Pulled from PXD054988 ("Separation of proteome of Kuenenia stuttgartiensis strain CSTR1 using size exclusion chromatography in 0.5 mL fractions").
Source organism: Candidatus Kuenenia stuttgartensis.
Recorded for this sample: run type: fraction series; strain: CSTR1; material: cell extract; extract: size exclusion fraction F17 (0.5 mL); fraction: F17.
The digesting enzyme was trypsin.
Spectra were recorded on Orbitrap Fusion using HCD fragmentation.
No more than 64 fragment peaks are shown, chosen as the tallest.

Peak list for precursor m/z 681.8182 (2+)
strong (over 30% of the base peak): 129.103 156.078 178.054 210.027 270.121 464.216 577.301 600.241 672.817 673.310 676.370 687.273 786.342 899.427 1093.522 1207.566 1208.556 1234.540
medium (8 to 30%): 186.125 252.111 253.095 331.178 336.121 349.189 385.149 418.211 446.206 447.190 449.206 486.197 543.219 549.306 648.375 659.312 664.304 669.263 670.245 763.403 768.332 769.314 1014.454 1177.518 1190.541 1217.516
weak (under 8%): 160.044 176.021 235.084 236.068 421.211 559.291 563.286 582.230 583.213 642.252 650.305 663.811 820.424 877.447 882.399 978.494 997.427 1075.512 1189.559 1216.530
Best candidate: KGYDIVSGGTDNH (prob. 99%)
Modifications: none
Chemical formula: C57H87N17O22
Calculated mass: 1361.6212 Da
Share of listed intensity explained: 81%
Backbone bonds with an ion: 12 of 12
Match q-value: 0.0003
Protein match: Serine hydroxymethyltransferase (glyA, A0A2C9CE24)
Residues: 299-311
Taxon: Kuenenia stuttgartiensis
Cleavage: one end was not made by the enzyme
Order taken from the database: none
Matched peaks: y1 = 156.078; y2 = 270.121; y3 = 385.149; y4 = 486.197; y5 = 543.219; y6 = 600.241; y7 = 687.273; y8 = 786.342; y9 = 899.427; y10 = 1014.454; y11 = 1177.518; y12 = 1234.540; b2 = 186.125; b3 = 349.189; b4 = 464.216; b5 = 577.301; b6 = 676.370; b7 = 763.403; b8 = 820.424; b9 = 877.447; b10 = 978.494; b11 = 1093.522; b12 = 1207.566; y2-H2O = 252.111; y2-NH3 = 253.095; y6-H2O = 582.230; y6-NH3 = 583.213; y7-H2O = 669.263; y7-NH3 = 670.245; y8-H2O = 768.332; y8-NH3 = 769.314; y9-NH3 = 882.399; y10-NH3 = 997.427; y12-H2O = 1216.530; y12-NH3 = 1217.516; b3-H2O = 331.178; b4-H2O = 446.206; b4-NH3 = 447.190; b5-H2O = 559.291; b11-H2O = 1075.512; b12-H2O = 1189.559; b12-NH3 = 1190.541; a5 = 549.306; a6 = 648.375; parent-H2O²⁺ = 672.817; parent-NH3²⁺ = 673.310; GYD internal = 336.121; GYDI internal = 449.206